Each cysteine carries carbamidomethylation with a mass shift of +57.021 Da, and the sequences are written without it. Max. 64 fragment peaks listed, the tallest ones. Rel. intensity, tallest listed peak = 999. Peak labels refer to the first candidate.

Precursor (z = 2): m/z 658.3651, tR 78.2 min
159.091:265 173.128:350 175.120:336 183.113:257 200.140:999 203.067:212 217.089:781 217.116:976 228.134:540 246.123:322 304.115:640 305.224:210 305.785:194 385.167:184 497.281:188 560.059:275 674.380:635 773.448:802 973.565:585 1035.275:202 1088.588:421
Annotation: [(175.120, "y1 +R"), (674.380, "y6"), (773.448, "y7 +V"), (973.565, "y9 +SI"), (1088.588, "y10 +D"), (228.134, "b2 +NL"), (200.140, "a2"), (203.067, "int(DS)")]
Best hit: NLDSIVSVIAER
Match confidence: 90%
Modifications: none | Calculated mass: 1314.7143 Da | Error: +1.0 ppm | Intensity explained: 48% | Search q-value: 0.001 | Protein match: Polyunsaturated fatty acid 5-lipoxygenase (ALOX5, F1MQ78) | Location: 641-652 | Neutral mass: 1314.716 Da

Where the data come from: Biological source: Bos taurus. Sample details: material: anterior pituitary; treatment: high plane of nutrition; time: 21 weeks of age. Enzyme: trypsin. Precursors were fragmented using HCD; instrument: Q Exactive HF.